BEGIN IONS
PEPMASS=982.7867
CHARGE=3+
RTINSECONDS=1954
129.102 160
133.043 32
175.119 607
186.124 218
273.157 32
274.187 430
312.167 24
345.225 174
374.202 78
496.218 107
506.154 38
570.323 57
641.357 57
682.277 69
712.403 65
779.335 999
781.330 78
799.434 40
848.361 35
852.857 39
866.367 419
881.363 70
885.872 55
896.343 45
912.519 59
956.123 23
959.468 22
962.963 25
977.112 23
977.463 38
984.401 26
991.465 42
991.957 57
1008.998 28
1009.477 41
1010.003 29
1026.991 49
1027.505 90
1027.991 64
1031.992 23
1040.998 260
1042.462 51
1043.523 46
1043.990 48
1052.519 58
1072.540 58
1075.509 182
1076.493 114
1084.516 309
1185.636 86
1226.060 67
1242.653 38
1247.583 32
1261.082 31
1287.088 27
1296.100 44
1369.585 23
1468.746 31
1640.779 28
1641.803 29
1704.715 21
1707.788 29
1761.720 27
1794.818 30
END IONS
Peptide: TSGKPVAASLC(cam)IGPEGDM(ox)HGVSPGEC(triox)AVR
Match confidence: probable
Molecular formula: C119H196N36O45S3
Monoisotopic mass: 2945.3317 Da
Error: +2.2 ppm
Intensity explained: 78%
Cleavages seen: 20 of 28
Residues whose order the peaks leave open: T1-K4, P5-V6, P14-E15, G16-D17, M18-H19, G24-E25
Interpreted peaks:
133.043  Imm-C(cam)
175.119  y1
186.124  internal GK
273.157  internal SGK
274.187  y2
345.225  y3
374.202  b4
496.218  y4
506.154  internal PGEC(triox)A
570.323  b6
641.357  b7
682.277  y6
712.403  b8
779.335  y7
799.434  b9
848.361  y8-18
852.857  y16^2
866.367  y8
881.363  y17^2
912.519  b10
962.963  b19^2
977.112  precursor-17^3
991.465  b20^2
1031.992  b21-18^2
1040.998  b21^2
1072.540  b11
1075.509  b22-18^2
1084.516  b22^2
1185.636  b12
1226.060  b25^2
1242.653  b13
1287.088  y25^2
1468.746  b15
1640.779  b17
1704.715  y16
1761.720  y17

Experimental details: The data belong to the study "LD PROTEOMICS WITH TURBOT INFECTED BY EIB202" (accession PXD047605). Organism of origin: Scophthalmus maximus. Liver homogenised in sucrose buffer, lipid droplets purified by ultracentrifugation and washing, proteins extracted; 4D label-free LC-MS/MS on Q Exactive HF. Experimental condition: material: liver lipid droplets; time: 48 hours post-injection; treatment: PBS injection (control). Digested with trypsin. The spectra come from Q Exactive HF, and fragmentation was by HCD.